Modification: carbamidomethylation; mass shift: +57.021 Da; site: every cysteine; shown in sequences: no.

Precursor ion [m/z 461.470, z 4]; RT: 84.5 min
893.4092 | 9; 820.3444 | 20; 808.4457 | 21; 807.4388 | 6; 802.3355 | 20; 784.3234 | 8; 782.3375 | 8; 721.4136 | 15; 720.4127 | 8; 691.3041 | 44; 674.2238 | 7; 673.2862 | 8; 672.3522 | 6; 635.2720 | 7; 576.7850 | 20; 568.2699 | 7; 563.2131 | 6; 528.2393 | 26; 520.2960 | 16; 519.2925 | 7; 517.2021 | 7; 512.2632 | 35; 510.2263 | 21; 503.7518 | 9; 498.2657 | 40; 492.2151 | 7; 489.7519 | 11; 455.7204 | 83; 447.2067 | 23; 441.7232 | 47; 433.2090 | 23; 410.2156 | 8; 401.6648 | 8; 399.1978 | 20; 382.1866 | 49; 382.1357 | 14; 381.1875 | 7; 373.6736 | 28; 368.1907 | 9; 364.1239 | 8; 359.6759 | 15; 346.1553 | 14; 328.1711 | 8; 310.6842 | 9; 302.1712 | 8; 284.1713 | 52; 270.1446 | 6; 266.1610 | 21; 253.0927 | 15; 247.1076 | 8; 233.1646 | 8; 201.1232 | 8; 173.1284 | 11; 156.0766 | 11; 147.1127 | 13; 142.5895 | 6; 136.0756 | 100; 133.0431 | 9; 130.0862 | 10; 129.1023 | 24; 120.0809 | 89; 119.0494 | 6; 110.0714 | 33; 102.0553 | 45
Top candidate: KNRGFCFLEYEDHK, very high, 99%
Modified residues: only the fixed ones
Molecular formula: C82H119N23O24S
Measured neutral mass: 1841.851 Da
Order not shown by the fragments: K1-F5
Peak labels:
893.4092 | 9 "b7-NH3"; 820.3444 | 20 "y6"; 808.4457 | 21 "unknown"; 807.4388 | 6 "unknown"; 802.3355 | 20 "y6-H2O"; 784.3234 | 8 "unknown"; 782.3375 | 8 "unknown"; 721.4136 | 15 "unknown"; 720.4127 | 8 "unknown"; 691.3041 | 44 "y5"; 674.2238 | 7 "unknown"; 673.2862 | 8 "y5-H2O"; 672.3522 | 6 "unknown"; 635.2720 | 7 "unknown"; 576.7850 | 20 "b9++"; 568.2699 | 7 "b9-NH3++"; 563.2131 | 6 "unknown"; 528.2393 | 26 "y4"; 520.2960 | 16 "unknown"; 519.2925 | 7 "unknown"; 517.2021 | 7 "unknown"; 512.2632 | 35 "b8++"; 510.2263 | 21 "y4-H2O"; 503.7518 | 9 "b8-NH3++"; 498.2657 | 40 "unknown"; 492.2151 | 7 "unknown"; 489.7519 | 11 "unknown"; 455.7204 | 83 "b7++"; 447.2067 | 23 "b7-NH3++"; 441.7232 | 47 "unknown"; 433.2090 | 23 "unknown"; 410.2156 | 8 "unknown"; 401.6648 | 8 "unknown"; 399.1978 | 20 "y3"; 382.1866 | 49 "b6++"; 382.1357 | 14 "int. EDH"; 381.1875 | 7 "y3-H2O"; 373.6736 | 28 "b6-NH3++"; 368.1907 | 9 "unknown"; 364.1239 | 8 "int. EDH-H2O"; 359.6759 | 15 "unknown"; 346.1553 | 14 "y5++"; 328.1711 | 8 "int. NRG"; 310.6842 | 9 "unknown"; 302.1712 | 8 "b5++"; 284.1713 | 52 "y2"; 270.1446 | 6 "unknown"; 266.1610 | 21 "y2-H2O"; 253.0927 | 15 "int. DH"; 247.1076 | 8 "unknown"; 233.1646 | 8 "unknown"; 201.1232 | 8 "unknown"; 173.1284 | 11 "unknown"; 156.0766 | 11 "unknown"; 147.1127 | 13 "y1"; 142.5895 | 6 "y2++"; 136.0756 | 100 "imm. Y"; 133.0431 | 9 "imm. C(cam)"; 130.0862 | 10 "y1-NH3"; 129.1023 | 24 "y1-H2O"; 120.0809 | 89 "imm. F"; 119.0494 | 6 "unknown"; 110.0714 | 33 "imm. H"; 102.0553 | 45 "imm. E"

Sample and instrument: The sample is from Homo sapiens. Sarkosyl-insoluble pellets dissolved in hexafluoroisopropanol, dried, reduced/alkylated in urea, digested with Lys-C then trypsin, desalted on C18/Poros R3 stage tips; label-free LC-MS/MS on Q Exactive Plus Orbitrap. The sample: material: brain; extract: sarkosyl-insoluble fraction; clinical group: Parkinson's disease; method: label-free LC-MS/MS, Q Exactive Plus. Digestion of the proteins employed trypsin. Peptide fragmentation: HCD.